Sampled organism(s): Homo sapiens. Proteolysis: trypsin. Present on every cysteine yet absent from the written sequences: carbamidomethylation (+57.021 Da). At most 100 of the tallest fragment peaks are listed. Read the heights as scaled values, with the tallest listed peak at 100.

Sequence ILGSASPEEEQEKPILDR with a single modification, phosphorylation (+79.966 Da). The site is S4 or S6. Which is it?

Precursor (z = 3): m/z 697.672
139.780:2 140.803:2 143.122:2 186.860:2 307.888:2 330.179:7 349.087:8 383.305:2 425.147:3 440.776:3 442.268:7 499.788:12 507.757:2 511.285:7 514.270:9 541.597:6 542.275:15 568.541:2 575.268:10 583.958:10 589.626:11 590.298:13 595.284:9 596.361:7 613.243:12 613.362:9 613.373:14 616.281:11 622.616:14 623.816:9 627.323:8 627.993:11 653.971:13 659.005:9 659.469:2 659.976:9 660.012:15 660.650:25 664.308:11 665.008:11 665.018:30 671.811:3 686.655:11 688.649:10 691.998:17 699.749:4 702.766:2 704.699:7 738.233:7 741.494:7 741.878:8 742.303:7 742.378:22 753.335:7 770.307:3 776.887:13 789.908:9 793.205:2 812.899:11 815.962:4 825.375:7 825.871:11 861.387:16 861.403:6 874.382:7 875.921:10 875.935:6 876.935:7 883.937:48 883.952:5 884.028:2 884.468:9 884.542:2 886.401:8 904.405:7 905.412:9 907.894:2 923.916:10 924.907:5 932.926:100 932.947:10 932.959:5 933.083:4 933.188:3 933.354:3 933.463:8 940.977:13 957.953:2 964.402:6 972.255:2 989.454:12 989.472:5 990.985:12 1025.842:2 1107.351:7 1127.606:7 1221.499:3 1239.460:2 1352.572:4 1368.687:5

It is S6, and not S4, that fits b5 at 442.268 and y13²⁺ at 825.375. The peptide is ILGSAS(ph)PEEEQEKPILDR, with the modification on S6.

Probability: 99%
Annotated peaks:
442.268 → b5
499.788 → y8²⁺
511.285 → b6-H3PO4
613.243 → internal PEEEQ
613.362 → y5
659.976 → y17³⁺
665.008 → precursor-H3PO4³⁺
691.998 → precursor-NH3³⁺
741.878 → y12²⁺
825.375 → y13²⁺
825.871 → y13²⁺ 13C
883.937 → y16-H3PO4²⁺
904.405 → y15²⁺
923.916 → y16-H2O²⁺
932.926 → y16²⁺
964.402 → b9
989.454 → y17²⁺
1127.606 → y9
1221.499 → b11
1368.687 → y11-NH3